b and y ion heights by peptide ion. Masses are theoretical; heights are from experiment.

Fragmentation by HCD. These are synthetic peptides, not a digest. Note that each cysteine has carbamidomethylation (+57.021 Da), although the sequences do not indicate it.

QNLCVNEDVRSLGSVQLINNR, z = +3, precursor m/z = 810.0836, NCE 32
175.12 186 y_1
243.11 162 b_2
356.19 155 b_3
403.20 76 y_3
516.29 87 y_4
629.37 125 y_5
678.89 70 y_12++
728.42 999 y_13++
757.43 171 y_6
785.94 202 y_14++
850.46 81 y_15++
907.48 702 y_16++
957.01 473 y_17++
1000.55 135 y_9
1037.03 642 y_18++
1093.57 398 y_19++
1150.59 61 y_20++

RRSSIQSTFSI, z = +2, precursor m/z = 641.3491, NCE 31
132.10 174 y_1
219.13 574 y_2
364.71 211 b_6++
366.20 165 y_3
408.23 245 b_7++
458.75 504 b_8++
532.29 639 b_9++
575.80 999 b_10++
1063.56 157 b_9

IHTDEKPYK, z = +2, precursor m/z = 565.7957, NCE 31
147.11 212 y_1
251.15 999 b_2
407.23 483 y_3
492.74 118 b_8++
509.25 856 y_8++
664.37 155 y_5
779.39 121 y_6
880.44 897 y_7

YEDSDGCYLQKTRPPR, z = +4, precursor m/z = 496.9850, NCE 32
175.12 45 y_1
263.17 18 y_4++
293.11 211 b_2
313.69 55 y_5++
332.54 14 y_8+++
369.22 86 y_3
377.74 110 y_6++
386.90 36 y_9+++
408.14 27 b_3
440.24 77 y_10+++
441.77 354 y_7++
459.25 376 y_11+++
495.17 24 b_4
497.59 309 y_12+++
498.31 579 y_8++
526.60 313 y_13+++
564.94 627 y_14+++
579.84 999 y_9++
607.96 100 y_15+++
610.20 19 b_5
659.86 388 y_10++
688.37 845 y_11++
745.88 579 y_12++
789.40 265 y_13++
827.25 26 b_7
846.91 66 y_14++

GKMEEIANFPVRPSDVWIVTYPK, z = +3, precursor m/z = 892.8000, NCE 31
147.11 146 y_1
186.12 439 b_2
244.17 999 y_2
317.16 157 b_3
407.23 192 y_3
446.21 82 b_4
508.28 158 y_4
575.25 75 b_5
607.34 85 y_5
688.33 79 b_6
720.43 14 y_6
730.90 16 y_12++
759.37 36 b_7
828.96 81 y_14++
836.41 38 b_15++
885.95 49 b_16++
902.49 31 y_15++
906.51 19 y_7
959.51 58 y_16++
978.99 94 b_17++
995.03 123 y_17++
1005.58 26 y_8
1020.48 31 b_9
1035.53 36 b_18++
1051.58 104 y_18++
1085.06 17 b_19++
1116.10 70 y_19++
1246.14 49 y_21++
1304.69 22 y_11
1989.06 17 y_17

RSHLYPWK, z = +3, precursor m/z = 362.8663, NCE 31
147.11 112 y_1
191.10 135 b_3++
215.63 27 y_3++
244.14 77 b_2
247.65 100 b_4++
329.18 56 b_5++
333.19 242 y_2
377.70 4 b_6++
381.20 999 b_3
430.24 331 y_3
494.28 445 b_4
593.31 63 y_4
657.35 296 b_5
706.39 4 y_5

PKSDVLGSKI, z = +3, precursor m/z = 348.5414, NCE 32
132.10 177 y_1
214.61 385 b_4++
226.15 370 b_2
260.20 798 y_2
313.19 149 b_3
347.23 198 y_3
404.25 999 y_4
428.21 672 b_4
517.33 161 y_5
527.28 263 b_5